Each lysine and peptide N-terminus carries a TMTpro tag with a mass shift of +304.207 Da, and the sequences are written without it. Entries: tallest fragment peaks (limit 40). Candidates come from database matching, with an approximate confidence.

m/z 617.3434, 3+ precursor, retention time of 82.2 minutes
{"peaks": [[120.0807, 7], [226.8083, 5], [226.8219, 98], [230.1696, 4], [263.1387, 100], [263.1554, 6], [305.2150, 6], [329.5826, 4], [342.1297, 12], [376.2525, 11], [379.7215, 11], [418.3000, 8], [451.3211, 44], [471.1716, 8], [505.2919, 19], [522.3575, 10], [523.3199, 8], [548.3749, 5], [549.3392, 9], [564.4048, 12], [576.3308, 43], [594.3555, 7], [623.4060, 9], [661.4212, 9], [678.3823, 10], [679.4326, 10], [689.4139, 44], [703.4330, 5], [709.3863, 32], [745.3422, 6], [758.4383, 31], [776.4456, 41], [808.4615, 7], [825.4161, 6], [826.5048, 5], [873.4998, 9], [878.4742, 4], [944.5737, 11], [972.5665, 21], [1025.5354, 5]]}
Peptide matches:
1. AFADVSEFDIK, very strong, 99%
Calculated mass: 1849.0119 Da; Error: -1.9 ppm; Intensity explained: 22%; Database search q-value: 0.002; Source protein: Uncharacterized protein (Bd1148, Q6MNT8); Location: 48-58; Organism: Bdellovibrio bacteriovorus; Measured neutral mass: 1849.008 Da; Order taken from the database: S6-E7
Matched peaks: 120.08 Imm-F | 305.22 whole tag | 376.25 b1 | 451.32 y1 | 523.32 b2 | 564.40 y2 | 594.36 b3 | 661.42 y3-18 | 679.43 y3 | 709.39 b4 | 808.46 b5 | 826.50 y4

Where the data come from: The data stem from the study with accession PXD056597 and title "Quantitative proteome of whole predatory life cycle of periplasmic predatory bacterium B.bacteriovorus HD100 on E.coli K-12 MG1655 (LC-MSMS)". The sample originates from Bdellovibrio bacteriovorus HD100. Sample conditions: strain: HD100 and K-12 MG1655; material: cell pellet; genotype: wild type; medium: Ca/HEPES buffer. Peptides were generated by digestion with trypsin. Run on Orbitrap Fusion Lumos.